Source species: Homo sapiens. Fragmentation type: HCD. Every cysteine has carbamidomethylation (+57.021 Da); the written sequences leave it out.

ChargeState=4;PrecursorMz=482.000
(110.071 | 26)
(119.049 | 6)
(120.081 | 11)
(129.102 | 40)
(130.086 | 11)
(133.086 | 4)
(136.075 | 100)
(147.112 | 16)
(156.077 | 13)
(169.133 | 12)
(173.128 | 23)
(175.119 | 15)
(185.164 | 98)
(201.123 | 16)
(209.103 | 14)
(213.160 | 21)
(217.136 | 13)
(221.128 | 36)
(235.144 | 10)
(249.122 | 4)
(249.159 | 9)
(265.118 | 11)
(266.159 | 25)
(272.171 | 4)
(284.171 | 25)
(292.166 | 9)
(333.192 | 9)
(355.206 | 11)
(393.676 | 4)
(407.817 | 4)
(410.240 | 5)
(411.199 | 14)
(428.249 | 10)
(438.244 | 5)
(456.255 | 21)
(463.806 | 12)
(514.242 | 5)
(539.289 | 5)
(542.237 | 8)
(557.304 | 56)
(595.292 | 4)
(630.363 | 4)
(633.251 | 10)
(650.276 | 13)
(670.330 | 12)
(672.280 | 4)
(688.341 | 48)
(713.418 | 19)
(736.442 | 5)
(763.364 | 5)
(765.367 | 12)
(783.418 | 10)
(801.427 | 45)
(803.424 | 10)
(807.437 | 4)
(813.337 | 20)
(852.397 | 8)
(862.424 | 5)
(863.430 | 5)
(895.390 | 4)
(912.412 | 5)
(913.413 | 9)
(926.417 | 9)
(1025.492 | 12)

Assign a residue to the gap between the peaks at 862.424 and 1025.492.
The spacing of 163.068 matches tyrosine (Y), whose residue mass is 163.063.

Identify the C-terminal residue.
It is lysine (K).

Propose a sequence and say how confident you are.
#1 VLYKEDNYVIMTTAHK (almost certain, 99%)

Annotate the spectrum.
H immonium: 110.071
y1-18: 129.102
y1-17: 130.086
Y immonium: 136.075
y1: 147.112
a2: 185.164
AH internal: 209.103
b2: 213.160
y2-18: 266.159
y2: 284.171
YK internal: 292.166
y3: 355.206
TTAH internal: 411.199
y4-18: 438.244
y4: 456.255
y5-18: 539.289
y5: 557.304
y6-18: 670.330
y6: 688.341
y7-18: 783.418
y7: 801.427
b7: 862.424
b7 isotope: 863.430
b8: 1025.492

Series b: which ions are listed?
b2, b7 and b8.

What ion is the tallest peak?
m/z 136.075 corresponds to Y immonium, i.e. the immonium ion of tyrosine.